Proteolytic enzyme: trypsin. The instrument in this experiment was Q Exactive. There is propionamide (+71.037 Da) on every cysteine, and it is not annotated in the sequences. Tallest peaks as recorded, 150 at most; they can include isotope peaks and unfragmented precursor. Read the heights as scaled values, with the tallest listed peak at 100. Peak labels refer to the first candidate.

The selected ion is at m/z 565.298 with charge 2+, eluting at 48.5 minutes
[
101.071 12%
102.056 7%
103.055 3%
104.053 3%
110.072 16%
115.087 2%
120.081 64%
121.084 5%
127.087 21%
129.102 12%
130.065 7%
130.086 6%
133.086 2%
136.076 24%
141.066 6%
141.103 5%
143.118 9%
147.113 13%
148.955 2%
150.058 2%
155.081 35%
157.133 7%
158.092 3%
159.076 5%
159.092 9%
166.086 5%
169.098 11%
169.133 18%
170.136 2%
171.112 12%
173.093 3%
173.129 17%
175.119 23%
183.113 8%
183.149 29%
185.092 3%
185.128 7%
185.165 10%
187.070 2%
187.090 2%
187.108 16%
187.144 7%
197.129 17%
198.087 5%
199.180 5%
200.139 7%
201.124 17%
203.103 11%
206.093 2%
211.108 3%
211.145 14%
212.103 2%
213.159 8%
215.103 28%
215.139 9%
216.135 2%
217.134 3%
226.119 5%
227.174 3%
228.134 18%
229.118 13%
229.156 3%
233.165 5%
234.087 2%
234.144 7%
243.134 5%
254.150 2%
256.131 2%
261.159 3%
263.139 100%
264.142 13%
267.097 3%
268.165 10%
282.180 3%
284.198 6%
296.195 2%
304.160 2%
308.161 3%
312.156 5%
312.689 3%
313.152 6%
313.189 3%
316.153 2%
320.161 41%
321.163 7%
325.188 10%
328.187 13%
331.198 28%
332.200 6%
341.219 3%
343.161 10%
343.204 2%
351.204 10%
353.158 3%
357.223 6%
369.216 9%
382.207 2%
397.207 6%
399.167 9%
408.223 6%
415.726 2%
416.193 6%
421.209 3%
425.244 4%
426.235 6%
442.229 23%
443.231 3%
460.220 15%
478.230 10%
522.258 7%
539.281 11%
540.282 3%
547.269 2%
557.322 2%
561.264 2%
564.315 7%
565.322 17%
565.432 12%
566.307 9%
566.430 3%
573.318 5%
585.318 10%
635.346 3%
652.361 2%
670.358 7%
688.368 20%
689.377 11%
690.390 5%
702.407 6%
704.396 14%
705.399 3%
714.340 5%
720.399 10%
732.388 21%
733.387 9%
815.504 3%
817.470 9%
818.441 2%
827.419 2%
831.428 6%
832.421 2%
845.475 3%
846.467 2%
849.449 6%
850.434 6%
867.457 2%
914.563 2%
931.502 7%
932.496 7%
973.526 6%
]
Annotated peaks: 120.081 Imm-F, 121.084 Imm-F isotope, 166.086 y1, 187.108 a2, 215.103 b2, 256.131 int. TGP, 263.139 y2, 264.142 y2 isotope, 268.165 int. PIG, 313.152 int. GTGP, 320.161 y3, 321.163 y3 isotope, 325.188 int. LNP, 328.187 b3, 343.161 int. DLN, 369.216 int. PIGT, 382.207 int. NPIG, 421.209 y4, 426.235 int. PIGTG, 442.229 b4, 443.231 b4 isotope, 460.220 y5-H2O, 478.230 y5, 522.258 b5-NH3, 539.281 b5, 540.282 b5 isotope, 635.346 b6-NH3, 652.361 b6, 670.358 y7-H2O, 688.368 y7, 689.377 y7 isotope, 849.449 b9-H2O, 850.434 b9-NH3, 867.457 b9
Assignment: VDLNPIGTGPF
Certainty: 0.99
Formula: C52H80N12O16
Monoisotopic mass: 1128.5815 Da
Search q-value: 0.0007
Specificity: one end was not made by the enzyme
Residues the ladder does not order: V1-D2